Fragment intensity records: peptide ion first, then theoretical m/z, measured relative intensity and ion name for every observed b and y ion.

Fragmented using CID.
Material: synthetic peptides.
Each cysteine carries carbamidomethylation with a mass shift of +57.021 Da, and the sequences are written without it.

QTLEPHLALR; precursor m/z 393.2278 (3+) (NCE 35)
305.195 <2> (y(5)(2+))
353.680 <100> (b(6)(2+))
359.240 <2> (y(3))
410.222 <3> (b(7)(2+))
418.243 <5> (y(7)(2+))
472.240 <7> (b(4))
474.785 <6> (y(8)(2+))

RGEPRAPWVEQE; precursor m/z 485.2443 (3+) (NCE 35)
148.060 <8> (y(1))
276.119 <11> (y(2))
298.667 <3> (b(5)(2+))
334.185 <3> (b(6)(2+))
343.172 <3> (b(3))
405.162 <10> (y(3))
440.225 <1> (b(4))
475.751 <19> (b(8)(2+))
504.230 <6> (y(4))
525.286 <100> (b(9)(2+))
556.280 <4> (y(9)(2+))
589.807 <86> (b(10)(2+))
620.801 <2> (y(10)(2+))
653.836 <90> (b(11)(2+))
667.363 <3> (b(6))

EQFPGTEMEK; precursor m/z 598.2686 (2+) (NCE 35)
258.108 <5> (b(2))
276.155 <2> (y(2))
396.184 <17> (y(7)(2+))
405.177 <6> (b(3))
407.196 <4> (y(3))
469.718 <18> (y(8)(2+))
502.230 <6> (b(4))
533.747 <1> (y(9)(2+))
536.238 <11> (y(4))
559.251 <2> (b(5))
637.286 <2> (y(5))
660.299 <2> (b(6))
694.308 <10> (y(6))
791.360 <100> (y(7))
920.382 <1> (b(8))
938.429 <15> (y(8))
1049.424 <1> (b(9))

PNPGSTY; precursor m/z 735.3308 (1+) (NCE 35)
366.177 <1> (b(4))
453.209 <3> (b(5))
524.235 <100> (y(5))
554.257 <6> (b(6))
638.278 <2> (y(6))

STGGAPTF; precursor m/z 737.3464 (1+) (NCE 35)
267.134 <5> (y(2))
364.187 <100> (y(3))
374.167 <4> (b(5))
435.224 <4> (y(4))
471.220 <2> (b(6))
549.267 <7> (y(6))
572.267 <16> (b(7))